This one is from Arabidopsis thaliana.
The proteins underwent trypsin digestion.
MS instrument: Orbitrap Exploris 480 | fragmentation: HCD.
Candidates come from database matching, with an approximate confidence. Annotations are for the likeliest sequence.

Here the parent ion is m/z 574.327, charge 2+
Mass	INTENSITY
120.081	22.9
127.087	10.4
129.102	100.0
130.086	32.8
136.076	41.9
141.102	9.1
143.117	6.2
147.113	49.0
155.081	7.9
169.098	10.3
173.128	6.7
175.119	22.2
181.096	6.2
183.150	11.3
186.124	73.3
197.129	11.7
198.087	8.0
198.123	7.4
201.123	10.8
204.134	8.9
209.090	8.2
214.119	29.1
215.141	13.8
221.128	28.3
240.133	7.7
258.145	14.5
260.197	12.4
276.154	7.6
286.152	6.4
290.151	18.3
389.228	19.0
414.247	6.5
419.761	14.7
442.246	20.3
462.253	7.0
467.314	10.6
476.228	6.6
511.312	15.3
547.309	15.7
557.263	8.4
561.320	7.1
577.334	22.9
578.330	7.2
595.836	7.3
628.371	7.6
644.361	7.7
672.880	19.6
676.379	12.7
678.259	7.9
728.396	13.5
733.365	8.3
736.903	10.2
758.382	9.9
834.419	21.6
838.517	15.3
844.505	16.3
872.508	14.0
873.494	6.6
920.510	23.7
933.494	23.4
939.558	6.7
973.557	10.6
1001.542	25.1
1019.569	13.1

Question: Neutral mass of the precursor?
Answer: It comes to 1146.639 Da, via (m/z − 1.00728) × 2.

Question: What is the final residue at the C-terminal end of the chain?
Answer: Lysine, K.

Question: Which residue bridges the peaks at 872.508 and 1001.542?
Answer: Subtraction gives 129.034, which matches the residue mass of glutamate (E) (129.043).

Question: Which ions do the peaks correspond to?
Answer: 129.102 (y1-18), 147.113 (y1), 130.086 (y1-17), 1001.542 (b9), 844.505 (a8), 838.517 (y7), 419.761 (y7^2), 258.145 (y2-18), 872.508 (b8), 1019.569 (y9-17), 676.379 (b6), 209.090 (b2), 628.371 (y5), 276.154 (y2), 939.558 (y8), 181.096 (a2)

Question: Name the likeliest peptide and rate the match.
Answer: {"[Gln->pyro-Glu]-QPTPLRPVEK": "very high, 99%"}
Probable second peptide in the scan: NVVTGDVSDLK (2+), giving 214.119 (b2), 260.197 (y2), 462.253 (y4), 561.320 (y5), 834.419 (y8), 933.494 (y9)